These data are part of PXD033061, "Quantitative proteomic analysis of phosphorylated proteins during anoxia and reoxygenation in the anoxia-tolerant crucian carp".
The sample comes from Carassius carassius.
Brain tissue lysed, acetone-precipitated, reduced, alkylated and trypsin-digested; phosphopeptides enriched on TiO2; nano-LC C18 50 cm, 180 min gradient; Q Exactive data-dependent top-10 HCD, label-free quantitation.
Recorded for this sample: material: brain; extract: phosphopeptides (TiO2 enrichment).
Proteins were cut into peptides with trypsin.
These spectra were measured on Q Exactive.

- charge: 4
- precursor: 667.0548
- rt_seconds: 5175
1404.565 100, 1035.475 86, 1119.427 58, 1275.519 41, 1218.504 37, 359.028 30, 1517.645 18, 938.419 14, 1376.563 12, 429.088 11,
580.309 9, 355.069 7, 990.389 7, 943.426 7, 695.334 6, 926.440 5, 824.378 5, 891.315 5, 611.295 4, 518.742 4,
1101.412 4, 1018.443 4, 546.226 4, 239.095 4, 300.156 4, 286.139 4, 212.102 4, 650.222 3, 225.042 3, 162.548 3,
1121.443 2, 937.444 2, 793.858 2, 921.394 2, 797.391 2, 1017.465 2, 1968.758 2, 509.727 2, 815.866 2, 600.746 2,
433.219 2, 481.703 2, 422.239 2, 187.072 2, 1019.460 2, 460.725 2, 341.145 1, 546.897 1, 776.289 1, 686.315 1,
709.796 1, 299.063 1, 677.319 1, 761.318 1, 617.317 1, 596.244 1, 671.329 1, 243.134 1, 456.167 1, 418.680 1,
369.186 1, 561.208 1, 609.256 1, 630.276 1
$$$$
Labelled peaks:
- GE internal, 187.072
- PN internal, 212.102
- EL internal, 243.134
- EVG internal, 286.139
- GEL internal, 300.156
- PNE internal, 341.145
- y3, 422.239
- y9-NH3^2+, 509.727
- y5, 580.309
- b10-H2O^2+, 600.746
- y6-H2O, 677.319
- y6, 695.334
- b6, 776.289
- b14^2+, 815.866
- y7, 824.378
- b7, 891.315
- y8-NH3, 921.394
- y8, 938.419
- b8, 990.389
- y9-H2O, 1017.465
- y9-NH3, 1018.443
- y9, 1035.475
- b9-H2O, 1101.412
- b9, 1119.427
- b10, 1218.504
- b11, 1275.519
- a12, 1376.563
- b12, 1404.565
- b13, 1517.645
Proposed sequence: DQEHHEDVEVGELLPNEDGTFQK 99%
Elemental formula: C113H169N31O44; Intensity explained: 78%; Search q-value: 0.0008; Peptide ends: one end was not made by the enzyme; Order not fixed by the main ion series: D1-E6, G19-T20, F21-K23